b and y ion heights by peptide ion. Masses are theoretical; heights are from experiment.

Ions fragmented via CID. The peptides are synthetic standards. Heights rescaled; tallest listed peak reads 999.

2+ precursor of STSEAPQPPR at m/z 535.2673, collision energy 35
* 594.336 : 999 (y5)
* 369.224 : 509 (y3)
* 476.199 : 350 (b5)
* 665.373 : 260 (y6)
* 701.310 : 250 (b7)
* 441.227 : 240 (y8++)
* 881.448 : 150 (y8)
* 405.162 : 70 (b4)
* 794.416 : 60 (y7)
* 189.087 : 40 (b2)
* 297.672 : 40 (y5++)
* 497.283 : 30 (y4)
* 333.190 : 20 (y6++)
* 491.751 : 20 (y9++)
* 573.251 : 20 (b6)
* 175.119 : 10 (y1)
* 272.172 : 10 (y2)

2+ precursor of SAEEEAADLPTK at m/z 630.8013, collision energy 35
* 345.213 : 999 (y3)
* 573.324 : 749 (y5)
* 916.389 : 649 (b9)
* 458.297 : 619 (y4)
* 715.398 : 609 (y7)
* 644.361 : 579 (y6)
* 844.441 : 400 (y8)
* 803.305 : 340 (b8)
* 546.204 : 330 (b5)
* 973.484 : 300 (y9)
* 551.767 : 270 (y10++)
* 617.241 : 260 (b6)
* 688.278 : 230 (b7)
* 587.285 : 170 (y11++)
* 417.162 : 120 (b4)
* 1102.526 : 120 (y10)
* 288.119 : 90 (b3)
* 1114.490 : 70 (b11)
* 248.160 : 50 (y2)
* 487.245 : 30 (y9++)
* 1013.442 : 30 (b10)
* 358.203 : 20 (y7++)
* 422.724 : 20 (y8++)
* 322.684 : 10 (y6++)

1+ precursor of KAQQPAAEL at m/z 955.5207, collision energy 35
* 824.426 : 999 (b8)
* 695.383 : 460 (b7)
* 500.271 : 420 (y5)
* 456.257 : 190 (b4)
* 624.346 : 180 (b6)
* 628.330 : 90 (y6)
* 756.389 : 70 (y7)
* 827.426 : 50 (y8)
* 328.198 : 40 (b3)
* 553.309 : 20 (b5)

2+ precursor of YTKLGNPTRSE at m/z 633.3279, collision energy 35
* 760.358 : 999 (y7)
* 501.272 : 739 (y9++)
* 873.442 : 689 (y8)
* 589.294 : 599 (y5)
* 506.297 : 340 (b4)
* 677.362 : 190 (b6)
* 703.337 : 190 (y6)
* 551.796 : 180 (y10++)
* 516.285 : 170 (b9++)
* 1001.537 : 110 (y9)
* 393.213 : 80 (b3)
* 492.241 : 70 (y4)
* 563.319 : 70 (b5)
* 559.801 : 60 (b10++)
* 265.118 : 40 (b2)
* 391.194 : 40 (y3)
* 875.462 : 30 (b8)
* 1031.563 : 10 (b9)

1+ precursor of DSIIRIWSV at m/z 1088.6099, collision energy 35
* 973.583 : 999 (y8)
* 585.336 : 60 (b5)
* 971.531 : 40 (b8)
* 884.499 : 20 (b7)
* 886.551 : 20 (y7)
* 429.234 : 10 (b4)
* 660.383 : 10 (y5)
* 698.420 : 10 (b6)
* 773.467 : 10 (y6)

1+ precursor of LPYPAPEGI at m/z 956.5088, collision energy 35
* 583.309 : 999 (y6)
* 415.219 : 689 (y4)
* 746.372 : 420 (y7)
* 542.297 : 290 (b5)
* 843.425 : 190 (y8)
* 768.393 : 170 (b7)
* 825.414 : 70 (b8)
* 486.256 : 60 (y5)
* 374.207 : 20 (b3)
* 471.260 : 10 (b4)
* 639.350 : 10 (b6)

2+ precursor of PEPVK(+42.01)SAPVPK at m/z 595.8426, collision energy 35
* 482.795 : 999 (y9++)
* 964.583 : 430 (y9)
* 947.520 : 160 (b9)
* 244.166 : 120 (y2)
* 227.103 : 90 (b2)
* 768.461 : 70 (y7)
* 440.287 : 50 (y4)
* 511.324 : 40 (y5)
* 751.398 : 40 (b7)
* 299.682 : 30 (y6++)
* 474.263 : 20 (b9++)
* 680.361 : 20 (b6)
* 867.530 : 20 (y8)
* 423.224 : 10 (b4)
* 547.316 : 10 (y10++)

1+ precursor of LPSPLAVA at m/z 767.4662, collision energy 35
* 678.419 : 999 (b7)
* 470.297 : 470 (y5)
* 579.350 : 270 (b6)
* 395.229 : 230 (b4)
* 508.313 : 170 (b5)
* 654.382 : 90 (y7)
* 298.176 : 80 (b3)
* 557.329 : 80 (y6)
* 260.160 : 10 (y3)

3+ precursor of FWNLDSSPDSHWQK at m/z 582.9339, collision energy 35
* 707.323 : 999 (y12++)
* 334.155 : 170 (b2)
* 650.302 : 170 (y11++)
* 800.369 : 110 (y6)
* 593.760 : 90 (y10++)
* 536.246 : 80 (y9++)
* 449.214 : 50 (y7++)
* 448.198 : 40 (b3)
* 492.730 : 30 (y8++)
* 561.282 : 30 (b4)
* 897.421 : 30 (y7)
* 676.309 : 20 (b5)
* 343.174 : 10 (y5++)
* 461.251 : 10 (y3)

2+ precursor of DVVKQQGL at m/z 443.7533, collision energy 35
* 672.404 : 999 (y6)
* 573.336 : 509 (y5)
* 215.103 : 480 (b2)
* 314.171 : 220 (b3)
* 336.706 : 140 (y6++)
* 698.383 : 120 (b6)
* 755.405 : 70 (b7)
* 189.123 : 60 (y2)
* 378.206 : 60 (b7++)
* 570.325 : 30 (b5)
* 317.182 : 20 (y3)
* 386.240 : 20 (y7++)
* 132.102 : 10 (y1)

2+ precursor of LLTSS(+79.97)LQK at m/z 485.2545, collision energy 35
* 743.333 : 999 (y6)
* 227.175 : 350 (b2)
* 372.170 : 90 (y6++)
* 642.286 : 90 (y5)
* 428.712 : 70 (y7++)
* 328.223 : 60 (b3)
* 823.396 : 50 (b7)
* 856.418 : 50 (y7)
* 147.113 : 30 (y1)
* 275.171 : 30 (y2)
* 415.255 : 30 (b4)
* 388.255 : 20 (y3)
* 695.338 : 20 (b6)

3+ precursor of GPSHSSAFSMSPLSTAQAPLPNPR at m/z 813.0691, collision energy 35
* 693.404 : 999 (y6)
* 872.902 : 829 (b18++)
* 764.441 : 380 (y7)
* 977.970 : 300 (b20++)
* 892.500 : 240 (y8)
* 483.267 : 200 (y4)
* 773.354 : 200 (b16++)
* 1083.518 : 190 (b22++)
* 837.383 : 150 (b17++)
* 681.380 : 110 (y13++)
* 724.896 : 70 (y14++)
* 963.537 : 70 (y9)
* 1076.447 : 70 (b11)
* 790.417 : 60 (y15++)
* 1064.585 : 60 (y10)
* 737.835 : 50 (b15++)
* 771.342 : 50 (b8)
* 1151.617 : 50 (y11)
* 272.172 : 40 (y2)
* 643.795 : 40 (b13++)
* 989.415 : 40 (b10)
* 587.253 : 30 (b12++)
* 596.352 : 30 (y5)
* 687.311 : 30 (b14++)
* 833.933 : 30 (y16++)
* 921.428 : 30 (b19++)
* 1286.583 : 30 (b13)
* 347.206 : 20 (y6++)
* 382.724 : 20 (y7++)
* 858.374 : 20 (b9)
* 907.467 : 20 (y17++)
* 986.501 : 20 (y19++)
* 1026.496 : 20 (b21++)
* 1098.547 : 20 (y21++)
* 1361.754 : 20 (y13)
* 482.272 : 10 (y9++)
* 532.796 : 10 (y10++)
* 942.985 : 10 (y18++)
* 1545.700 : 10 (b16)